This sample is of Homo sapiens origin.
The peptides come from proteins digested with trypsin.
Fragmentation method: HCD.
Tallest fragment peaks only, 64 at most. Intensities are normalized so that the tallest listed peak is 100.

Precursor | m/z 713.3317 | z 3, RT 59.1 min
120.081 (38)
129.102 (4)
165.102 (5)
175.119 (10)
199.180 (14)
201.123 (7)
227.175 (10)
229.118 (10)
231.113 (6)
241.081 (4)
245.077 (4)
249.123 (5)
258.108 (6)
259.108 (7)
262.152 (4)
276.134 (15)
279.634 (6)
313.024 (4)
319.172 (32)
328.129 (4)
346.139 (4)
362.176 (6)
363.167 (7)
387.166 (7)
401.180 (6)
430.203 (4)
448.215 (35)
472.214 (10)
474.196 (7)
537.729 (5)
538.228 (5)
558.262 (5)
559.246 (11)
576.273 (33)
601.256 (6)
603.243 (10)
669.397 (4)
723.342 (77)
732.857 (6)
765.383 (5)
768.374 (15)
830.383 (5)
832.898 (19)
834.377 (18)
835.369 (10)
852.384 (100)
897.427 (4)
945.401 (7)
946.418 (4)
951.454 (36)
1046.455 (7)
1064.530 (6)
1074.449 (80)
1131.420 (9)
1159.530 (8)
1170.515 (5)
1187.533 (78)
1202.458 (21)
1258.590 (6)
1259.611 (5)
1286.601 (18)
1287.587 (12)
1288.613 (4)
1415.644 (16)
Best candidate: [-17.0265]-QSFQEARDELVEFQEGSR, 99%
Chemical formula: C91H136N26O34
Monoisotopic mass: 2136.9712 Da
Precursor error: +1.0 ppm
Share of listed intensity explained: 83%
Protein: Nuclear distribution protein nudE-like 1 (NDEL1, Q9GZM8)
Taxon: Homo sapiens
Labelled peaks: {"imm(F)": 120.081, "y1": 175.119, "int(VE-CO)": 201.123, "int(VE)": 229.118, "int(DE)": 245.077, "int(QE)": 258.108, "y2": 262.152, "int(FQ)": 276.134, "y5-H2O++": 279.634, "y3": 319.172, "b3-H2O": 328.129, "b3": 346.139, "y6++": 362.176, "int(SFQ)": 363.167, "int(RDE)": 401.180, "y4-H2O": 430.203, "y4": 448.215, "int(EARD)": 472.214, "b4": 474.196, "b9++": 537.729, "b9++ iso1": 538.228, "y5-H2O": 558.262, "y5-NH3": 559.246, "y5": 576.273, "b5": 603.243, "y6": 723.342, "y12++": 732.857, "y13++": 768.374, "b7": 830.383, "y14++": 832.898, "y7-H2O": 834.377, "y7": 852.384, "b8": 945.401, "y8": 951.454, "a9": 1046.455, "y9": 1064.530, "b9": 1074.449, "b10-NH3": 1170.515, "b10": 1187.533, "b11": 1286.601, "b12": 1415.644}